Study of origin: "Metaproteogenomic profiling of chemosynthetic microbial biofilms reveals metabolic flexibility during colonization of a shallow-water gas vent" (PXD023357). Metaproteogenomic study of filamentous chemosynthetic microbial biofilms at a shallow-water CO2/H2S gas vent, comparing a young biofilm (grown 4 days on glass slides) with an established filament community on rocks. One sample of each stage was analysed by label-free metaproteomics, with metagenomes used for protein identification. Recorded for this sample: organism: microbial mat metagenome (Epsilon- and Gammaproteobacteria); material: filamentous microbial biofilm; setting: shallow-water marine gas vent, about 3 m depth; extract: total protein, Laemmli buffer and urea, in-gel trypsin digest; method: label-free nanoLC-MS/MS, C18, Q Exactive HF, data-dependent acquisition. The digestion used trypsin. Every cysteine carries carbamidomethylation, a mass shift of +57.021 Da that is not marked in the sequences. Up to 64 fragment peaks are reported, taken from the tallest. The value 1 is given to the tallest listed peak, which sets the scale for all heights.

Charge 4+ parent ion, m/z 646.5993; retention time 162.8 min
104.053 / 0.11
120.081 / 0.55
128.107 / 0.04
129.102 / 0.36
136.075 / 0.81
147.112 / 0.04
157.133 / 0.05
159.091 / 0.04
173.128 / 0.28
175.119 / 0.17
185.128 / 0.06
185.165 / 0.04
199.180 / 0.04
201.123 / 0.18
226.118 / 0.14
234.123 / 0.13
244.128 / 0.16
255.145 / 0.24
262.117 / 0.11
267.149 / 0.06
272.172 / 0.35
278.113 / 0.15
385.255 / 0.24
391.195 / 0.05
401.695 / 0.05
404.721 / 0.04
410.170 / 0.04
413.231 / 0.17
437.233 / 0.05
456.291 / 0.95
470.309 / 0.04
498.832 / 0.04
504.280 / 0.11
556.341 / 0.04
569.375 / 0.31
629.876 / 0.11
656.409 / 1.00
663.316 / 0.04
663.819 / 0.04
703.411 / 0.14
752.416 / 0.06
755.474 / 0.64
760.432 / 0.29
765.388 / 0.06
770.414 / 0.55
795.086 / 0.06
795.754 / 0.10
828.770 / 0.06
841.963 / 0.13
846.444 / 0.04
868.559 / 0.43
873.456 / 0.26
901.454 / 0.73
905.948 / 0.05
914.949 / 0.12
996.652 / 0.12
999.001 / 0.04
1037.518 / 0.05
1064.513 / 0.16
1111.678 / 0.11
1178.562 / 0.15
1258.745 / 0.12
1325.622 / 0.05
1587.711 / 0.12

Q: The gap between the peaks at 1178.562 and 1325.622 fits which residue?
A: The difference is 147.060, which corresponds to phenylalanine (F), residue mass 147.068.

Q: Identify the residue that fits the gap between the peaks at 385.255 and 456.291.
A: For a gap of 71.036, the match is alanine (A), with residue mass 71.037.

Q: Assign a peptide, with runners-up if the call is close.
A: VTLRGENMYNFFDKLVSIALPR (99%)

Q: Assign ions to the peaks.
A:
104.05	immonium M
120.08	immonium F
136.08	immonium Y
157.13	int IA-CO
173.13	a2
175.12	y1
185.13	int IA
201.12	b2
234.12	int NF-CO
244.13	int DK
255.15	y2-NH3
262.12	int NF
272.17	y2
278.11	int YN
385.26	y3
391.20	int FDK
410.17	int FFD
456.29	y4
470.31	b4
498.83	y9++
504.28	int FDKL
556.34	y10++
569.38	y5
629.88	y11++
656.41	y6
663.32	b11++
663.82	b11++ isotope
703.41	y12++
755.47	y7
760.43	y13++
770.41	b7
795.09	y20+++
828.77	y21+++
841.96	y14++
868.56	y8
873.46	a8
901.45	b8
905.95	b15-H2O++
914.95	b15++
996.65	y9
999.00	b17-H2O++
1064.51	b9
1111.68	y10
1178.56	b10
1258.75	y11
1325.62	b11
1587.71	b13

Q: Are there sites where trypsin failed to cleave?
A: The chain stayed uncut after R4 and K14, which makes 2.

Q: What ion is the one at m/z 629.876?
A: Ion y11++ is the peak at m/z 629.876: the last 11 residues (FDKLVSIALPR), charge 2+.

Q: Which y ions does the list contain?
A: y1, y2, y3, y4, y5, y6, y7, y8, y9, y10, y11, y12, y13, y14, y20 and y21.

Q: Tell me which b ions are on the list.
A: b2, b4, b7, b8, b9, b10, b11, b13 and b15.